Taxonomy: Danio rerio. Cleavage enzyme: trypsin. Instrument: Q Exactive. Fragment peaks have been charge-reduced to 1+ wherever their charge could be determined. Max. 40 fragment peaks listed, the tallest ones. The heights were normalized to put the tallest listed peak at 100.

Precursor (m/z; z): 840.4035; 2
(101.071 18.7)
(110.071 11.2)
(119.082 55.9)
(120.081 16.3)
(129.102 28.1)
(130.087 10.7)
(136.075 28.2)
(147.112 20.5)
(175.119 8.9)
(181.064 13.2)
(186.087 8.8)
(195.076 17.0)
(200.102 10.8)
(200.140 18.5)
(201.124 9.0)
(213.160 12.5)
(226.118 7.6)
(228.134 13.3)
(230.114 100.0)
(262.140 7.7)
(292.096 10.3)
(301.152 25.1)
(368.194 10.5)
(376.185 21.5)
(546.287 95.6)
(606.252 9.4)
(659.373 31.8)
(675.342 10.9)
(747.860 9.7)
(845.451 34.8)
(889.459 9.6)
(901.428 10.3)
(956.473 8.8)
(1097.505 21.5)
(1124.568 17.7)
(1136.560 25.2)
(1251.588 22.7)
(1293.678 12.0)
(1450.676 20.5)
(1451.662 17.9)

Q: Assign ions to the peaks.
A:
147.112: y(1) +K
262.140: y(2) +D
376.185: y(3) +N
546.287: y(5) +GL
659.373: y(6) +I
845.451: y(7) +W
1136.560: y(9) +YQ
1251.588: y(10) +D
1450.676: y(12) +AQ
230.114: b(2) +TQ
301.152: b(3) +A
129.102: y(1)-H2O
130.087: y(1)-NH3
956.473: y(8)-NH3
200.102: QA internal
200.140: LN-CO internal
228.134: LN internal
101.071: immonium Q
136.075: immonium Y

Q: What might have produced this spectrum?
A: TQAQDYQWIGLNDK
Estimated confidence: 99%

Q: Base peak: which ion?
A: m/z 230.114 is identified as b(2), representing the first 2 residues (TQ), charge 1+.